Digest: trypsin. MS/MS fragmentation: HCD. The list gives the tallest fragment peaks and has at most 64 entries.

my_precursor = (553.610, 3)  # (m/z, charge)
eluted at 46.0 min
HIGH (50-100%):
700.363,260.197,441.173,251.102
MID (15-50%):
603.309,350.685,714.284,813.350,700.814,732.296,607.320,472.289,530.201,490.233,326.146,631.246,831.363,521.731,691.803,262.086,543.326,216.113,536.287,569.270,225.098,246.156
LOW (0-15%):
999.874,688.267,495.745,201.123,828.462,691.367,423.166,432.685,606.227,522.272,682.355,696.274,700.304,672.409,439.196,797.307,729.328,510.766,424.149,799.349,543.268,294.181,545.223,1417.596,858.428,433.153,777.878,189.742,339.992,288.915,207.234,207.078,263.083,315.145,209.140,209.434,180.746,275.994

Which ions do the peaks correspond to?
260.197 -> y2 +IK, 603.309 -> y6, 700.363 -> y7 +P, 350.685 -> y7^2, 828.462 -> y8 +K, 530.201 -> b4, 631.246 -> b5 +T, 732.296 -> b6 +T, 831.363 -> b7 +V, 682.355 -> y7-H2O, 714.284 -> b6-H2O, 813.350 -> b7-H2O, 691.803 -> b13-NH3^2, 251.102 -> a2, 201.123 -> int TV, 326.146 -> int PGGN, 441.173 -> int PGGND

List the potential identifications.
DYNHTTVKPGGNDIK
How sure: 99%
Next best: -

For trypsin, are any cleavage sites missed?
There are none.

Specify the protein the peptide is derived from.
Uncharacterized protein (CT1804, Q8KBI3), residues 315 to 329.

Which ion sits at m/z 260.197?
The annotation at m/z 260.197 is y2, which stands for the last 2 residues (IK), charge 1+.

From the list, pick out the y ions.
y2, y6, y7 and y8.